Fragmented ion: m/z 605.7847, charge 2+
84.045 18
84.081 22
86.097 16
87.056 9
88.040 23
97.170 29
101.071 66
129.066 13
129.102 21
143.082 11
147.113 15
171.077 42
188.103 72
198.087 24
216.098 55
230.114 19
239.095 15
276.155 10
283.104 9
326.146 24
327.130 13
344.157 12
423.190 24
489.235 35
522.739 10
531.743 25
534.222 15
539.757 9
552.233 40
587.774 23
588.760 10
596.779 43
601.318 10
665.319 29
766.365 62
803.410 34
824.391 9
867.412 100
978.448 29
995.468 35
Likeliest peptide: NTQTTLEM[+15.9949]EK
ID confidence: 0.99
Modifications: oxidation on M8
Elemental formula: C48H83N13O21S
Matched intensity: 80%
Bonds covered: 8 of 9
Protein match: Exocyst complex component 1 (Sec3, Q9VVG4)
Order taken from the database: N1-T2
Assignments:
  84.045 imm. E-H2O
  84.081 imm. K-NH3
  86.097 imm. L/I
  87.056 a1
  101.071 imm. Q
  129.102 y1-H2O
  147.113 y1
  188.103 a2
  198.087 b2-H2O
  216.098 b2
  230.114 internal-TQ
  276.155 y2
  326.146 b3-H2O
  327.130 b3-NH3
  344.157 b3
  423.190 y3
  489.235 y8-H2O²⁺
  534.222 y4-H2O
  539.757 y9-H2O²⁺
  552.233 y4
  596.779 precursor-H2O²⁺
  601.318 y5-CH4SO
  665.319 y5
  766.365 y6
  803.410 y7-CH4SO
  867.412 y7
  978.448 y8-NH3
  995.468 y8

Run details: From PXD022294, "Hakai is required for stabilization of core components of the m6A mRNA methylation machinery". The sample was obtained from Drosophila melanogaster. Recorded for this sample: strain: S2R+; material: cells; genotype: control knockdown (lacZ dsRNA). Digest: trypsin. MS instrument: Q Exactive Plus | fragmentation: HCD.